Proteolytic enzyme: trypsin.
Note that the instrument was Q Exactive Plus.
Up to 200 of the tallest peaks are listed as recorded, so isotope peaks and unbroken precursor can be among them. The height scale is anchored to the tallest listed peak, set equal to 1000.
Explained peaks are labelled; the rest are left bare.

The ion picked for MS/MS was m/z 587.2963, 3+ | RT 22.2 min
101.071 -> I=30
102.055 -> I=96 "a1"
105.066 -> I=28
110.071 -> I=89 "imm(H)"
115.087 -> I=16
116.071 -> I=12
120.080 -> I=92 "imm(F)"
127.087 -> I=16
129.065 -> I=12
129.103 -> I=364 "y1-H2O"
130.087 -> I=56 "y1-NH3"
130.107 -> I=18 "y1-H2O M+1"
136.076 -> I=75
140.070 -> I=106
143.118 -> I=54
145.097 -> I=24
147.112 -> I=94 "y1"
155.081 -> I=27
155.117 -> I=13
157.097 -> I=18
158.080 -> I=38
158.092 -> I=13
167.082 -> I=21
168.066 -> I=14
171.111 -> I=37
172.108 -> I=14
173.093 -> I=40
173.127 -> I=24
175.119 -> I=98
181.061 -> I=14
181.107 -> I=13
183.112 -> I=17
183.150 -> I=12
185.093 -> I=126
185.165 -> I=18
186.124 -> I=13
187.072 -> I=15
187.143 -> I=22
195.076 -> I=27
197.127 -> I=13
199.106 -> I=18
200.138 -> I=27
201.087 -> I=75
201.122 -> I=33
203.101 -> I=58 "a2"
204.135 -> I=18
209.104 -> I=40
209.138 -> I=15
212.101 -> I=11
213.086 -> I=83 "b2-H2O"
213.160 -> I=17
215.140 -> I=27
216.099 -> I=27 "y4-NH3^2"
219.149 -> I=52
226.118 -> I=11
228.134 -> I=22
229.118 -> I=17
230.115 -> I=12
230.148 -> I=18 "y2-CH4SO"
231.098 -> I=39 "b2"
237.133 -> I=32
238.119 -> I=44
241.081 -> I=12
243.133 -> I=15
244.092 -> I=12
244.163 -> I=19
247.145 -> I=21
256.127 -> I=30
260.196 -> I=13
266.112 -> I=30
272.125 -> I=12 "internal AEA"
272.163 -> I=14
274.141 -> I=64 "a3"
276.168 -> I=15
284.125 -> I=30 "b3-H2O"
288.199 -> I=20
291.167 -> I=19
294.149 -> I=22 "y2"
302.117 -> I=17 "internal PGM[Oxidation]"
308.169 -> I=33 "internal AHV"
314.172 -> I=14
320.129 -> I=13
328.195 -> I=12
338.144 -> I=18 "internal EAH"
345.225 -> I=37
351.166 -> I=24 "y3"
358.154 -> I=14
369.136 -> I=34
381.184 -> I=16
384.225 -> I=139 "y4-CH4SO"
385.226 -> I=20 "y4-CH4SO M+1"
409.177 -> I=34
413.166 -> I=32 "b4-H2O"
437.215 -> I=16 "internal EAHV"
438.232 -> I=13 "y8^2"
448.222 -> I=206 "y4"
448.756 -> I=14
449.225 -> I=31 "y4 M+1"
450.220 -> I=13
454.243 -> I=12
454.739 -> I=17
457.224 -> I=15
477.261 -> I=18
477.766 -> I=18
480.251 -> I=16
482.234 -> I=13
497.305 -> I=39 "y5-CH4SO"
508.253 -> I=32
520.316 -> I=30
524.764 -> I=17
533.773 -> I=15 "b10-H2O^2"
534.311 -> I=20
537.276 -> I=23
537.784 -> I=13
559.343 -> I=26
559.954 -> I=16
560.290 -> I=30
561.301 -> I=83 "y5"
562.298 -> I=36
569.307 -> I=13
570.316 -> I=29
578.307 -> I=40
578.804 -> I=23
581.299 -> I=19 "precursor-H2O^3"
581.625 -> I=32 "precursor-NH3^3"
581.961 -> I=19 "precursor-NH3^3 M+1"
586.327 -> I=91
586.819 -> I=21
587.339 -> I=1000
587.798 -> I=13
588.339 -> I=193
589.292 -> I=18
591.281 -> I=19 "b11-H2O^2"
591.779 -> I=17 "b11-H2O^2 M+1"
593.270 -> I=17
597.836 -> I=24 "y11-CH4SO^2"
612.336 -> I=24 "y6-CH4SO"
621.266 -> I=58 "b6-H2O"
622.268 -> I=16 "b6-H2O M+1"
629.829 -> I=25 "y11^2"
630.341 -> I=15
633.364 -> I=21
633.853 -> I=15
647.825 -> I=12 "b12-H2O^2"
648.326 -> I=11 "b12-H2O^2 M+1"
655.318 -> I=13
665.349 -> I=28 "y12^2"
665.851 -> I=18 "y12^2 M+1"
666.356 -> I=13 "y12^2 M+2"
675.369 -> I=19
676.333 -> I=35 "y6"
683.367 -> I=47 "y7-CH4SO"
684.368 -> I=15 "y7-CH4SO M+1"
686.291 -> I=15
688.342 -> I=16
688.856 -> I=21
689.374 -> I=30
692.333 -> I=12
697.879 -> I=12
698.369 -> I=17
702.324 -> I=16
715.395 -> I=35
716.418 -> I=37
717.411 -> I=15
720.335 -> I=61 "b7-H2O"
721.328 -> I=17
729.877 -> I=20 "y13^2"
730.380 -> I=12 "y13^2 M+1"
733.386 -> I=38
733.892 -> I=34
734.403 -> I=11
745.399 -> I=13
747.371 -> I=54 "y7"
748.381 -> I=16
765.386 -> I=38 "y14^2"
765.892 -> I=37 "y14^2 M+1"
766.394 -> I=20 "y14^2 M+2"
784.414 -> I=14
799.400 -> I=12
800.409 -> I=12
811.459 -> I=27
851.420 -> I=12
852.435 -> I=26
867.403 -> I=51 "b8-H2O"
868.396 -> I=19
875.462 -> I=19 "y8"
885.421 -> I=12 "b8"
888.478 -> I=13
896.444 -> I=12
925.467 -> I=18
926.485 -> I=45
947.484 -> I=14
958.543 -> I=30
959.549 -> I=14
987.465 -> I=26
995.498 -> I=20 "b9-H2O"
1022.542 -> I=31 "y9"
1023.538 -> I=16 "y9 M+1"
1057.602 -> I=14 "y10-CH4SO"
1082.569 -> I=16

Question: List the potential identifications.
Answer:
  ETAEAHVFKADLPGM[Oxidation]K [confident]

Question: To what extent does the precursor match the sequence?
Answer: Against the calculated m/z of 587.2943, the error is +3.4 ppm.

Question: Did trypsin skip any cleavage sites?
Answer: The number of missed sites is 1: after K9.

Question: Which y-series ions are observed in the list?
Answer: y1, y2, y3, y4, y5, y6, y7, y8, y9, y11, y12, y13 and y14.